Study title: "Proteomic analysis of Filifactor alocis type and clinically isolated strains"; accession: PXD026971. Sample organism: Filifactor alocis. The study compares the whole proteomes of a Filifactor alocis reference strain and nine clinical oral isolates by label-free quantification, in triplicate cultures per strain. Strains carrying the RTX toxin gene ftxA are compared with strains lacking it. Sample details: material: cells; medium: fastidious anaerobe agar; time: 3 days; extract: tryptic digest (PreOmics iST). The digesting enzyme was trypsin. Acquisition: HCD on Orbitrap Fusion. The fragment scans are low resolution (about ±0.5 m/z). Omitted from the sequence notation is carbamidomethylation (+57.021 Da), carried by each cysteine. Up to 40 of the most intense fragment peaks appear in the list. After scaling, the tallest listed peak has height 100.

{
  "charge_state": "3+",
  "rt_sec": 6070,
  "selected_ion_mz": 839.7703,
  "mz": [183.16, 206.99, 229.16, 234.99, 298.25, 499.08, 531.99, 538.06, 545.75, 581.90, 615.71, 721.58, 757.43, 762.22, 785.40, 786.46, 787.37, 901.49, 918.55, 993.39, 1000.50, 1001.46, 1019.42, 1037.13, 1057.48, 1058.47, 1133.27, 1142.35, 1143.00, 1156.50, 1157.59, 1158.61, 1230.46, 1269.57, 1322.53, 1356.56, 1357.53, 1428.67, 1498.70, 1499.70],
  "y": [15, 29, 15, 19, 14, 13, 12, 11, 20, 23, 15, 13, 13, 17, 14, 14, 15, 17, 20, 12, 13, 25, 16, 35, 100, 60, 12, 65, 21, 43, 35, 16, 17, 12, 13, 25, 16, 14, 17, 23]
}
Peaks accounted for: 206.99 [a2+] | 234.99 [b2+] | 531.99 [b5+ or y15-H2O+++] | 538.06 [y15+++] | 545.75 [b11++] | 615.71 [b13-H2O++] | 901.49 [y7+] | 993.39 [y19++] | 1000.50 [y8+] | 1001.46 [b10-H2O+] | 1019.42 [b10+] | 1037.13 [y20++] | 1057.48 [y9+] | 1058.47 [y9+ M+1] | 1133.27 [y22-H2O++] | 1142.35 [y22++] | 1156.50 [y10+] | 1157.59 [y10+ M+1] | 1230.46 [b13-H2O+] | 1269.57 [y11+] | 1356.56 [y12+] | 1357.53 [y12+ M+1] | 1498.70 [y14+] | 1499.70 [b16-H2O+]
Proposed peptide: M[+15.9949]SPLSDTTGIAASIVGVDLFEHIK
Reliability: 90%
Elemental formula: C111H181N27O37S
Precursor mass error: +2.3 ppm
Bonds covered: 12 of 23
Protein's organism: Filifactor alocis
Stretches of unproven order: M1-S2, P3-L4, D6-G9, D18-K24